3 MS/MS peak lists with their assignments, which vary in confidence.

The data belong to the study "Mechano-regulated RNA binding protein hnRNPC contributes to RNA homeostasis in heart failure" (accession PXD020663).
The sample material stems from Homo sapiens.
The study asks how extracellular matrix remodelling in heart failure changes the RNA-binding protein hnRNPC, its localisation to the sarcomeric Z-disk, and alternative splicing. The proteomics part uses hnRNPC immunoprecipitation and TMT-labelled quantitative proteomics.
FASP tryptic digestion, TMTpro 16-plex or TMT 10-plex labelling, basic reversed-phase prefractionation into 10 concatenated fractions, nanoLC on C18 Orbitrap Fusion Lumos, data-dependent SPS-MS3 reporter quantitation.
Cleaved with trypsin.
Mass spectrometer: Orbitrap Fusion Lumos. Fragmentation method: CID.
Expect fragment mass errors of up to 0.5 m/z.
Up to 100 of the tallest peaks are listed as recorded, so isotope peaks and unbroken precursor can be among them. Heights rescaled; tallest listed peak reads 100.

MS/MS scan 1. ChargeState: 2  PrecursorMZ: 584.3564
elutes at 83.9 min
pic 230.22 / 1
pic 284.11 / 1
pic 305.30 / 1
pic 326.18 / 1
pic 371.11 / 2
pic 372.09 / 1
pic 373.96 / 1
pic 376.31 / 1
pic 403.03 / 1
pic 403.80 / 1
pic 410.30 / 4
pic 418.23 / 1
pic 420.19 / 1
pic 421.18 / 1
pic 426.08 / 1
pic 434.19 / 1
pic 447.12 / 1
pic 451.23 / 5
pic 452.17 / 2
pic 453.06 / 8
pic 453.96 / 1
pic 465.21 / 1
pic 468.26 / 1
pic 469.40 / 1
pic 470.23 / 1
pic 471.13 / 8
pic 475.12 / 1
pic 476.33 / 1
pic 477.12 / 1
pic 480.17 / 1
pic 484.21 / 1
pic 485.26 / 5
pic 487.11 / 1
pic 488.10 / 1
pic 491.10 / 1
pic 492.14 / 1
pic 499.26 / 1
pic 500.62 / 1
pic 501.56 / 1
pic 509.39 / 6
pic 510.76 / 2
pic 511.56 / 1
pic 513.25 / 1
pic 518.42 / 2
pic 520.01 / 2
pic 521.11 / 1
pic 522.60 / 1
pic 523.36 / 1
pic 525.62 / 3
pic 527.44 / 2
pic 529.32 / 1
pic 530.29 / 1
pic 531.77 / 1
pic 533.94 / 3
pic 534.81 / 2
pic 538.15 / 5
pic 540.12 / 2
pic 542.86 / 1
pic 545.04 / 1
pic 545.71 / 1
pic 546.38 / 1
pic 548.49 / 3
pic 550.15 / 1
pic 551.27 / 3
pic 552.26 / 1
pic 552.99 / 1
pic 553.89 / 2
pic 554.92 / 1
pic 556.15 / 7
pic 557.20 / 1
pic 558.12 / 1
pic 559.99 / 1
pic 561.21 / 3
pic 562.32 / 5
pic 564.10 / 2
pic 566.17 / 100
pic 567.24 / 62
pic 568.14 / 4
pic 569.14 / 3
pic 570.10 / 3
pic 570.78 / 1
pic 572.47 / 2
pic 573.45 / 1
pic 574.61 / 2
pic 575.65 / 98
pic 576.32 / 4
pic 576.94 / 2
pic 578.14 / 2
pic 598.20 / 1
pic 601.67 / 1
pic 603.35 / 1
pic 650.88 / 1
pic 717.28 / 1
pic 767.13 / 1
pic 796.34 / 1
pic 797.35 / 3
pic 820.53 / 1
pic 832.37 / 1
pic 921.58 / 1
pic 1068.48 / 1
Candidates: no peptide assigned

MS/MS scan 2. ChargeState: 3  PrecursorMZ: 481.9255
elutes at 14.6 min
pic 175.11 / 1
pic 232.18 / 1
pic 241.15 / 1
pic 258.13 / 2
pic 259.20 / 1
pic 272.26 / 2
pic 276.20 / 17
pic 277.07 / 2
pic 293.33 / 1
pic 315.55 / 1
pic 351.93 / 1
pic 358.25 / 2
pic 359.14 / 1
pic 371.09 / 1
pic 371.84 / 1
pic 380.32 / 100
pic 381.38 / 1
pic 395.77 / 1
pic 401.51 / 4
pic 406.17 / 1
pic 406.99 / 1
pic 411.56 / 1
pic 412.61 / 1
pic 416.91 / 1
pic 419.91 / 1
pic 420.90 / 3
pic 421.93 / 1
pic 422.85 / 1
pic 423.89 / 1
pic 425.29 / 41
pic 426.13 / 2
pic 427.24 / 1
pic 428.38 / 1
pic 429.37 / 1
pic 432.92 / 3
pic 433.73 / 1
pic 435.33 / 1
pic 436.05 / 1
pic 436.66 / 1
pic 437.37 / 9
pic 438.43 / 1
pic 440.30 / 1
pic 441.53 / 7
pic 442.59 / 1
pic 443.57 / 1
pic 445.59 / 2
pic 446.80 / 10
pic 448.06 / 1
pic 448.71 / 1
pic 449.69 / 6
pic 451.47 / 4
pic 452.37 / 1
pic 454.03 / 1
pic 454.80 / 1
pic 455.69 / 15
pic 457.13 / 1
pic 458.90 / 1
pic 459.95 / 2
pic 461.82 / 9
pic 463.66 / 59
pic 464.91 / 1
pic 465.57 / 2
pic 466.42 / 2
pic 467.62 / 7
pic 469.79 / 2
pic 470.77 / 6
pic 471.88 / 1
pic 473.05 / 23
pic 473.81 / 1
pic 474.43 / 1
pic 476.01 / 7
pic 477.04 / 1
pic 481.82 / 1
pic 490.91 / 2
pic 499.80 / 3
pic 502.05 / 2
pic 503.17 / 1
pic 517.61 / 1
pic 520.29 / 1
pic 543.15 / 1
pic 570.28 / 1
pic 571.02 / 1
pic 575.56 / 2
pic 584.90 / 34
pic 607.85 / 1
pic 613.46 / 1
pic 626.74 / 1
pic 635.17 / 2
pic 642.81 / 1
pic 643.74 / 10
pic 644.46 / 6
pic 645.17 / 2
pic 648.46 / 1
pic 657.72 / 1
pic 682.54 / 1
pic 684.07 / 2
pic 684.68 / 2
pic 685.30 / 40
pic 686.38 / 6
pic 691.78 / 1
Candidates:
1) (+304.21)-QHDTRPETR	70%
Assignments: y2+ = 276.20 | y6++ = 380.32 | b7++ = 584.90 | b3+ = 685.30 | b3+ isotope = 686.38

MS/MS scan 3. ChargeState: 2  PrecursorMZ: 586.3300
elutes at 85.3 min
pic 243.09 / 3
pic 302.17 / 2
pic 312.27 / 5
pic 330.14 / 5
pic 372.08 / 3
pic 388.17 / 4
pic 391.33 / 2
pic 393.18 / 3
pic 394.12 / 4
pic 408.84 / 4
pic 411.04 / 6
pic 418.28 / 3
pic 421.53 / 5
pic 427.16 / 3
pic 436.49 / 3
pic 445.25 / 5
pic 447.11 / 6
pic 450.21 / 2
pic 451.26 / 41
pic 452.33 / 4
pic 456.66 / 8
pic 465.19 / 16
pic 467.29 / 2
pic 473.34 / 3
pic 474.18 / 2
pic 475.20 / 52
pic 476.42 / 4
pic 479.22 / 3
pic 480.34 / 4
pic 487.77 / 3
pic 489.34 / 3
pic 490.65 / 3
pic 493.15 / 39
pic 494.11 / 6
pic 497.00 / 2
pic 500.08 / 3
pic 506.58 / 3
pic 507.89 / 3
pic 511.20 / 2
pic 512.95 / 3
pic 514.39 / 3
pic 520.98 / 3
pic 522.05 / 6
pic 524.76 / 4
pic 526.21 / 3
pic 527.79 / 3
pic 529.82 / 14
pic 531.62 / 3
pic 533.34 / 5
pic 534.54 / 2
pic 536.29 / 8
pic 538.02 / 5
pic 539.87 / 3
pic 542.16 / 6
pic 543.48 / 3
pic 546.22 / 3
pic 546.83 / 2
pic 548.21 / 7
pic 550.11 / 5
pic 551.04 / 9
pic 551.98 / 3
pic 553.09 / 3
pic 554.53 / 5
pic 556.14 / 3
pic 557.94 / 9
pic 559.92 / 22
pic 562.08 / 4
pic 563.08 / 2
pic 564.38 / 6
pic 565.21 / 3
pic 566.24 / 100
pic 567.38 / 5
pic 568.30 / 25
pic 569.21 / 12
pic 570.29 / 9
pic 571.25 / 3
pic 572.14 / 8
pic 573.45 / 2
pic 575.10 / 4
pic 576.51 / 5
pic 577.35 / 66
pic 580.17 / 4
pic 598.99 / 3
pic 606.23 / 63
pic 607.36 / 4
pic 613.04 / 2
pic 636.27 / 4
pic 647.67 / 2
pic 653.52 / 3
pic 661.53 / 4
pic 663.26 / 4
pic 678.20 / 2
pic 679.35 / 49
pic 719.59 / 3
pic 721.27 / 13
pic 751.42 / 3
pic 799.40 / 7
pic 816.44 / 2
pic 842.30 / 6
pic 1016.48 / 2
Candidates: none found